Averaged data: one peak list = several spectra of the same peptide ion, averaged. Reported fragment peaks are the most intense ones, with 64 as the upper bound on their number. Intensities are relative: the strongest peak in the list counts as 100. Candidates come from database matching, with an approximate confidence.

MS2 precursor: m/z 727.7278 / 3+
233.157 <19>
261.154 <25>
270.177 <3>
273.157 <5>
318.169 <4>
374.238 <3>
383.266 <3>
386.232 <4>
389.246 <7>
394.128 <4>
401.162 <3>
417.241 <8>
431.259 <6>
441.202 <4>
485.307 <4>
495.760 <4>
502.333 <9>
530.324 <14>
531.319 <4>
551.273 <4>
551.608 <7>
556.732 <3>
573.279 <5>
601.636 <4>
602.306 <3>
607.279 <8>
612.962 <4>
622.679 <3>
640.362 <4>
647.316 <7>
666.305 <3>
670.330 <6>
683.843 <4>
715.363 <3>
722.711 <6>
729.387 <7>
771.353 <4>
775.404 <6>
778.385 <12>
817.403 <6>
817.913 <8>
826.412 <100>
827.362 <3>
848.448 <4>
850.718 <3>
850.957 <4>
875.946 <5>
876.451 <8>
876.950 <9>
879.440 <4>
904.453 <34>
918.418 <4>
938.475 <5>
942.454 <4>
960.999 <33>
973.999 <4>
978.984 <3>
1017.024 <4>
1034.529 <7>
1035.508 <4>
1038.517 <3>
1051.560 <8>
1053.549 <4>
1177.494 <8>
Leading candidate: LFLGVPTSDSLLYKEELEK (99%)
Molecular formula: C101H161N21O32
Stretches of unproven order: P6-S8, D9-L11, E15-K19
Peaks accounted for:
233.157: a2
261.154: b2
270.177: internal LGV
374.238: b3
401.162: internal PTSD
417.241: internal FLGV
431.259: b4
502.333: a5
530.324: b5
531.319: b5 iso1
647.316: y5
683.843: y11(2+)
775.404: y6
817.403: y14-H2O(2+)
817.913: y14-NH3(2+)
826.412: y14(2+)
875.946: y15(2+)
876.451: y15(2+) iso1
876.950: y15(2+) iso2
904.453: y16(2+)
938.475: y7
960.999: y17(2+)
1034.529: y18(2+)
1051.560: y8

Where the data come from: The origin of the sample is Zea mays. Note that fragmentation was by CID.